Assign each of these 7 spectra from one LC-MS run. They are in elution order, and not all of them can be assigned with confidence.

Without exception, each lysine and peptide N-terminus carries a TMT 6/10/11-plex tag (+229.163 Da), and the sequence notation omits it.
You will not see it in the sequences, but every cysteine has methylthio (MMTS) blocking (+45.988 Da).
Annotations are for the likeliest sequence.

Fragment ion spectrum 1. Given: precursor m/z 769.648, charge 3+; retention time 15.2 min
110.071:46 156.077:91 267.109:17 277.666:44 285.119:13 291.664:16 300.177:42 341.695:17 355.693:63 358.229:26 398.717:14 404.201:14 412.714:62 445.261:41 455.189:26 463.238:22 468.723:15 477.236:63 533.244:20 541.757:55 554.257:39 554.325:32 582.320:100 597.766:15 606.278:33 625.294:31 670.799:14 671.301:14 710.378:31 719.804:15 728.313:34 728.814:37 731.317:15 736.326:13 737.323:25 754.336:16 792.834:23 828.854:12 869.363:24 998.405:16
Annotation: {"b3": 582.320, "y1": 156.077, "b4^2": 355.693, "b6^2": 477.236, "b5^2": 412.714, "b7^2": 541.757, "imm H": 110.071, "b2": 445.261, "y5-98": 554.257, "b10^2 M+1": 728.814, "b10^2": 728.313, "b8^2": 606.278, "a3": 554.325, "b4": 710.378, "y6-98": 625.294, "y4-98": 455.189, "b1": 358.229, "y8-98": 869.363, "b11^2": 792.834, "b7-17^2": 533.244, "y2-18": 267.109, "y7-98": 754.336, "y9-98": 998.405, "b3^2": 291.664, "b10-17^2": 719.804, "b6-17^2": 468.723, "b8-17^2": 597.766, "b5-17^2": 404.201, "b9^2 M+1": 671.301, "b9^2": 670.799, "y2": 285.119}
Plausible peptides:
* QSHQNEEEEDEAVS[Phospho]TEH (0.55)
* QSHQNEEEEDEAVST[Phospho]EH (0.45)
The doubt is over which residue is modified.

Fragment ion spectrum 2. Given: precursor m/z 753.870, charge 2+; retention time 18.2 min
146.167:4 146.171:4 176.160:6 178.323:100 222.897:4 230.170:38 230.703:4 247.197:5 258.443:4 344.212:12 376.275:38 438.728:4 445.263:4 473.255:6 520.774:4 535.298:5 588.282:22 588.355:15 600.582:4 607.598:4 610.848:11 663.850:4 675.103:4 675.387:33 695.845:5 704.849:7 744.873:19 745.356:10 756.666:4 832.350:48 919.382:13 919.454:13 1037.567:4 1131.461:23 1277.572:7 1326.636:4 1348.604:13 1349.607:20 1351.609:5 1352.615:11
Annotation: {"b5": 832.350, "y1": 376.275, "tag ion": 230.170, "y4": 675.387, "b8": 1131.461, "b3": 588.282, "y3": 588.355, "y6": 919.454, "b6": 919.382, "b1": 344.212, "p-17^2": 745.356, "b2": 473.255, "a2": 445.263}
Plausible peptides:
* NEDEDSPN[Deamidated]K (0.99)
Theoretical neutral mass: 1505.7251 Da

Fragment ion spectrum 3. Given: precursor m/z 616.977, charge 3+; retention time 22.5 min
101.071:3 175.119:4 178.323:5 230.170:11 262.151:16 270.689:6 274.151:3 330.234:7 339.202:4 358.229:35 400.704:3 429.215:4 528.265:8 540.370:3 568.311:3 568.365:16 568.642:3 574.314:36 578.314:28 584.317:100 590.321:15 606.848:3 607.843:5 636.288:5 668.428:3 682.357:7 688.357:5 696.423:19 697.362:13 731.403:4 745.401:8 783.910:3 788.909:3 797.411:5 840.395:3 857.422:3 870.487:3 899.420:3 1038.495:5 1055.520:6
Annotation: {"p-98^3": 584.317, "b1": 358.229, "b4": 696.423, "y2": 262.151, "b3": 568.365, "y13-98^2": 697.362, "tag ion": 230.170, "y10-98^2": 528.265, "b12-98^2": 745.401, "a1": 330.234, "y10-98": 1055.520, "y8-98^2": 429.215, "int PLQ": 339.202, "y1": 175.119, "y8-98": 857.422, "a3": 540.370, "y7-98^2": 400.704, "a4": 668.428, "y4^2": 274.151, "b13-98^2": 788.909, "imm Q": 101.071}
Plausible peptides:
* QPLQPTGPSS[Phospho]RESR (0.55)
* QPLQPTGPS[Phospho]SRESR (0.40)
The doubt is over which residue is modified.

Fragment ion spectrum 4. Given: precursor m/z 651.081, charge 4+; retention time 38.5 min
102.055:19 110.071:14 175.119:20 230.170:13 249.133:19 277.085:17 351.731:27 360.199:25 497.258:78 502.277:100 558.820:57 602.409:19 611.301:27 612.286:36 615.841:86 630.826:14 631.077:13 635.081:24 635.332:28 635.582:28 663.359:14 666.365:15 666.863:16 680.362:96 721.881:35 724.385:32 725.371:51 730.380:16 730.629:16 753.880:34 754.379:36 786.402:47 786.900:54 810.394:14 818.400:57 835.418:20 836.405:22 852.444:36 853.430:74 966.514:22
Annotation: {"y4": 497.258, "y7": 853.430, "b10^2": 818.400, "y6": 725.371, "y5": 612.286, "b9^2 M+1": 754.379, "b9^2": 753.880, "y3": 360.199, "y8": 966.514, "y7-17": 836.405, "y1": 175.119, "y4^2": 249.133, "imm E": 102.055, "imm H": 110.071, "tag ion": 230.170}
Plausible peptides:
* KMEGDLNEMEIQLN[Deamidated]HANR (0.80)
* KMEGDLNEMEIQ[Deamidated]LNHANR (0.10)
The doubt is over which residue is modified.

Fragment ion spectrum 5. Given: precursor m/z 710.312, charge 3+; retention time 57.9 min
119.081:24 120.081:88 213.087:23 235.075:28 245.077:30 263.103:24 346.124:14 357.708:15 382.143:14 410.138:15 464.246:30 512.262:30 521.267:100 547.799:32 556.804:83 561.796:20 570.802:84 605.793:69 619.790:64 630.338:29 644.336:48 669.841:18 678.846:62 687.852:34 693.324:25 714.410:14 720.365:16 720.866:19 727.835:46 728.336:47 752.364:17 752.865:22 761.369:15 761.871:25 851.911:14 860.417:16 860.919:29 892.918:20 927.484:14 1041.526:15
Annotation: {"b9-98^2": 521.267, "imm F": 120.081, "b10-98^2": 570.802, "b10^2": 619.790, "b11-98^2": 644.336, "b12-17^2": 728.336, "b12-18^2": 727.835, "b12-98^2": 687.852, "b8-98^2": 464.246, "int SM[Oxidation]": 235.075, "b13-98^2 M+1": 761.871, "b11^2": 693.324, "int FD": 263.103, "b5^2": 357.708, "int M[Oxidation]FD": 410.138, "b13-98^2": 761.369, "b9-98": 1041.526, "int FSM[Oxidation]": 382.143, "b8-98": 927.484, "y3-17": 346.124, "b5": 714.410}
Plausible peptides:
* RAGAEGS[Phospho]SNVFSM[Oxidation]FDQT (0.50)
* RAGAEGSS[Phospho]NVFSM[Oxidation]FDQT (0.40)
The doubt is over which residue is modified.

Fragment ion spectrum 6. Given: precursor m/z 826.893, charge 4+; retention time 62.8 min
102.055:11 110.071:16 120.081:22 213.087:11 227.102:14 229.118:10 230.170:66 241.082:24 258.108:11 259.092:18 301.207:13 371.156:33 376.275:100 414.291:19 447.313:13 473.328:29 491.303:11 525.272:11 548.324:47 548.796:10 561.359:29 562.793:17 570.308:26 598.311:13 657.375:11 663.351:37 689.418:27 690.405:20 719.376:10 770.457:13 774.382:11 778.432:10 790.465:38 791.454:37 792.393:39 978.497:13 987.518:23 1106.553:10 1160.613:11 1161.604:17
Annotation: {"y1": 376.275, "tag ion": 230.170, "y3": 548.324, "y5": 792.393, "b5": 790.465, "y4": 663.351, "int PSAD": 371.156, "b3": 561.359, "b4": 689.418, "int EE-18": 241.082, "imm F": 120.081, "b2": 414.291, "int EE": 259.092, "b1": 301.207, "y7": 978.497, "imm E": 102.055, "y2": 491.303, "b9": 1160.613, "y5-18": 774.382, "y8^2": 525.272, "y9": 1106.553, "int VE": 229.118}
Plausible peptides:
* ALFQTPSADVEEANVS[Phospho]ETGASVEN[Deamidated]GDK (0.90)
Theoretical neutral mass: 3303.5437 Da

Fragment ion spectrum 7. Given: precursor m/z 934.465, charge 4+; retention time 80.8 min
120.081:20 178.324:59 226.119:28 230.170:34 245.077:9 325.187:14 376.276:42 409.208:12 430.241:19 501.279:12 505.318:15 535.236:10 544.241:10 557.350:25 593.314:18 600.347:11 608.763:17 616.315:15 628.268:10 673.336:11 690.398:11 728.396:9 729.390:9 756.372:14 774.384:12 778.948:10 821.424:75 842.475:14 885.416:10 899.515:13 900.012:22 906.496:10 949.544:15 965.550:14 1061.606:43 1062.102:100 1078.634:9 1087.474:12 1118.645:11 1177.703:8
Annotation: {"y17^2": 1062.102, "tag ion": 230.170, "int APG": 226.119, "y14^2": 900.012, "y4": 430.241, "b3": 616.315, "y15^2": 949.544, "int PQV": 325.187, "y8": 842.475, "b5-18": 756.372, "b8-98": 1087.474, "y5": 501.279, "b5": 774.384, "y18^2": 1118.645, "b4": 673.336, "y6": 600.347, "b6-18": 885.416, "y12^2": 778.948, "y7": 729.390}
Plausible peptides:
* EQEGTES[Phospho]DEGQLPQVLEELKDLQ[Deamidated]VAPGTR (0.90)
Theoretical neutral mass: 3733.8341 Da

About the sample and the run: Sample organism: Mus musculus. The sample: strain: C57BL/6J; material: quadriceps muscle; extract: TiO2 phosphopeptide enrichment (acetyl-lysine flow-through); sex: male; mixed groups: young, aged, aged + Corylin, pooled reference. The enzyme used for digestion was trypsin. Which instrument? Orbitrap Fusion Lumos.